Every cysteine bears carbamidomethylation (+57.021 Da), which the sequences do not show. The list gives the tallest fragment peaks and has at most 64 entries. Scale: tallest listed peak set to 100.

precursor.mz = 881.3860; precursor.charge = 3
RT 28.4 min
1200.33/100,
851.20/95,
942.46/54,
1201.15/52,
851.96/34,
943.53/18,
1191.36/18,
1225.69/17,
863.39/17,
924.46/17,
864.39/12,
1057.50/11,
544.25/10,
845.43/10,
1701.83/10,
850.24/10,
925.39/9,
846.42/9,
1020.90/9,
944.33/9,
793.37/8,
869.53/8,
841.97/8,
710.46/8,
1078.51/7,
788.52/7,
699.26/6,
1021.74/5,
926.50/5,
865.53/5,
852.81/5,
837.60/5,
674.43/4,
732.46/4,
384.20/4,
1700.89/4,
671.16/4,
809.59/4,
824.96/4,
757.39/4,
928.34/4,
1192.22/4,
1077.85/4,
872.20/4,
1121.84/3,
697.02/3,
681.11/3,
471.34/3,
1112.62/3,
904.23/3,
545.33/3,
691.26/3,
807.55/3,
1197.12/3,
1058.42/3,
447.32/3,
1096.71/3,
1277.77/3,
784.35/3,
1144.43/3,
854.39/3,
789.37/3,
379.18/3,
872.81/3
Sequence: RGAGSDFPHPSSGSGTSDPGPSDSGTPGA
ID confidence: fairly confident, 90%
PTMs: none; Chemical formula: C107H160N34O45; Calculated mass: 2641.1277 Da; Error: +3.2 ppm; Backbone bonds with an ion: 7 of 28; Protein: LppM domain-containing protein (H641_06148, U1GHH5); Precursor neutral mass: 2641.136 Da
Ions assigned: y10 at 845.43; y11 at 942.46; y12 at 1057.50; y13 at 1144.43; b6 at 544.25; b15++ at 699.26; b17++ at 793.37; b18 at 1700.89; b18++ at 851.20; b26++ at 1200.33; y5-H2O at 384.20; y6-H2O at 471.34; y11-H2O at 924.46; b17-H2O++ at 784.35; b18-H2O++ at 841.97; a13 at 1225.69; b26-H2O++ or b26-NH3++ at 1191.36; b6 isotope at 545.33; y11 isotope at 943.53; y12 isotope at 1058.42

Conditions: The sample comes from Cutibacterium granulosum DSM 20700. Digestion protease: trypsin. Peptides were fragmented with CID and the spectra were recorded on Orbitrap Fusion Lumos. Fragments were measured at unit resolution, so match them within 0.5 m/z.